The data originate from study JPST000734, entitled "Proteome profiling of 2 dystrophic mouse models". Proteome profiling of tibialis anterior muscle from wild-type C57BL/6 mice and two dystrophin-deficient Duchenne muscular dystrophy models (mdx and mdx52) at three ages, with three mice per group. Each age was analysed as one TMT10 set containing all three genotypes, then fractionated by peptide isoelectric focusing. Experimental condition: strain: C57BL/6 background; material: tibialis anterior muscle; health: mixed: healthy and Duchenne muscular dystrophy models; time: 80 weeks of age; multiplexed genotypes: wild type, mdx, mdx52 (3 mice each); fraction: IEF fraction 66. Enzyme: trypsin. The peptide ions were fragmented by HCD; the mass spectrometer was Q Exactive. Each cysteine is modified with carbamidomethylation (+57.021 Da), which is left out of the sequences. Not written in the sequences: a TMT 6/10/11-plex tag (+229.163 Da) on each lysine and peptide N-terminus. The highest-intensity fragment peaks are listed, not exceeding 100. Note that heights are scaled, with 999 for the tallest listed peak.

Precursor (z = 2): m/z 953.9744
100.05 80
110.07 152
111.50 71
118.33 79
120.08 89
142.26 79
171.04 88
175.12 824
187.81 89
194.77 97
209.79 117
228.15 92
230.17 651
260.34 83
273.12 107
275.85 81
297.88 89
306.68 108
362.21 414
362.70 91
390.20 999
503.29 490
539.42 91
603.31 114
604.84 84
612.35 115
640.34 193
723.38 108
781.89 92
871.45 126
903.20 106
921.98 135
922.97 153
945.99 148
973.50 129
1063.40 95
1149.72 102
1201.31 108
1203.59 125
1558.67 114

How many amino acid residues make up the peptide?
Length: 13 residues.

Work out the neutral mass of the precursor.
Neutral mass: 1905.934 Da; formula: (m/z − 1.00728) × 2.

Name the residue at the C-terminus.
R, that is, arginine.

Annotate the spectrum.
110.07 is immonium H, 120.08 is immonium F, 175.12 is y1, 230.17 is cleaved tag, 273.12 is y2-NH3, 362.21 is a1, 390.20 is b1, 503.29 is b2, 603.31 is y5, 612.35 is a3, 640.34 is b3, 723.38 is b4-CH4SO, 921.98 is prec-CH4SO^2, 973.50 is y8, 1203.59 is y10-CH4SO

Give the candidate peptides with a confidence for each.
CLHM[Oxidation]FLQEEAIDR 0.99

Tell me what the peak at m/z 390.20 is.
m/z 390.20 is labelled b1, which refers to the first residue (C), charge 1+.

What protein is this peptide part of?
Sorting nexin-12 (Snx12, O70493), residues 140 to 152.